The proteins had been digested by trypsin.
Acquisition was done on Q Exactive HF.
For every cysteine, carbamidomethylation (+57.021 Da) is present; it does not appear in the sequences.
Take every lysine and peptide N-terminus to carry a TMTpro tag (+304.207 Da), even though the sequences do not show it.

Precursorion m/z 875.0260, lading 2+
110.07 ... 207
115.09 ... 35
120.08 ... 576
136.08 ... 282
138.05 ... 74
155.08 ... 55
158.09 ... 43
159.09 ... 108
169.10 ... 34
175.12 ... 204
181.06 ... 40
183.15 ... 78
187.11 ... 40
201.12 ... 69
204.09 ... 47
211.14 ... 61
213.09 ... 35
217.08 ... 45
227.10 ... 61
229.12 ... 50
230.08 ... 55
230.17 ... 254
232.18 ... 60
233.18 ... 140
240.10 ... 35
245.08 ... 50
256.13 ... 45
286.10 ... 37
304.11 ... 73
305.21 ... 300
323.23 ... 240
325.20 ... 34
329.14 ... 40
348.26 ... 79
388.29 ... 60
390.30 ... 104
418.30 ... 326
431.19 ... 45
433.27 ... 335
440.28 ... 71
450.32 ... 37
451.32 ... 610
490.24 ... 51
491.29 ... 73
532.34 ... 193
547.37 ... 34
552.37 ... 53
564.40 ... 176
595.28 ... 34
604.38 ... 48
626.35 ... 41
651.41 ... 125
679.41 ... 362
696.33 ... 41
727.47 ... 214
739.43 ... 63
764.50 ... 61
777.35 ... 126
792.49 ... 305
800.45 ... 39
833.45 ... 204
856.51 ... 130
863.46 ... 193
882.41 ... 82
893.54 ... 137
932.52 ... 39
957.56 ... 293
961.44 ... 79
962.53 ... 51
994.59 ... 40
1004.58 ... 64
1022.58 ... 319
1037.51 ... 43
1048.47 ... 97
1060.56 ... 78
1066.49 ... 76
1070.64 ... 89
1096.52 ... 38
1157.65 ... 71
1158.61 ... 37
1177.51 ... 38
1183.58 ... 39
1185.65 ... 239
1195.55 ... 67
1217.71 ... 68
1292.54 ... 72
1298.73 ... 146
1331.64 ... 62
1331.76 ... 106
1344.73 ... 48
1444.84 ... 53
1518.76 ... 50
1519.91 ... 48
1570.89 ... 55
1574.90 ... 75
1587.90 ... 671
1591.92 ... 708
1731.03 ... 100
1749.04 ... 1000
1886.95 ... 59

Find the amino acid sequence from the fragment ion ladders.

The precursor at m/z 875.0260 with charge 2+ has a neutral mass of 1748.037 Da.

We read the y series from the C-terminus, starting from water plus a proton (19.018):
y1 451.32: +432.30 = K(+304.21)
y2 564.40: +113.08 = L/I
y3 727.47: +163.07 = Y
y4 856.51: +129.04 = E
y5 957.56: +101.05 = T
y6 1070.64: +113.08 = L/I
y7 1217.71: +147.07 = F
y8 1331.76: +114.05 = N
The gap from the last y ion to the whole peptide (MH+) is 417.28, which corresponds to L/I with the terminal +304.21

In the b series, reading runs from the N-terminus and begins at a proton (1.007):
b1 418.30: +417.29 = L/I with the terminal +304.21
b2 532.34: +114.04 = N
b3 679.41: +147.07 = F
b4 792.49: +113.08 = L/I
b5 893.54: +101.05 = T
b6 1022.58: +129.04 = E
b7 1185.65: +163.07 = Y
b8 1298.73: +113.08 = L/I
Mass difference, last b ion to MH+ minus H2O: 432.30 = K(+304.21)

Match: LNFITEYIK, calculated mass 1748.037 Da. The masses do not tell L from I, so that choice is not read from the ladders.

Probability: 99%
Annotation:
120.08 immonium F
136.08 immonium Y
305.21 intact tag
390.30 a1
418.30 b1
451.32 y1
532.34 b2
564.40 y2
651.41 a3
679.41 b3
727.47 y3
764.50 a4
792.49 b4
856.51 y4
893.54 b5
957.56 y5
994.59 a6
1004.58 b6-H2O
1022.58 b6
1070.64 y6
1157.65 a7
1185.65 b7
1217.71 y7
1298.73 b8
1331.76 y8
1749.04 parent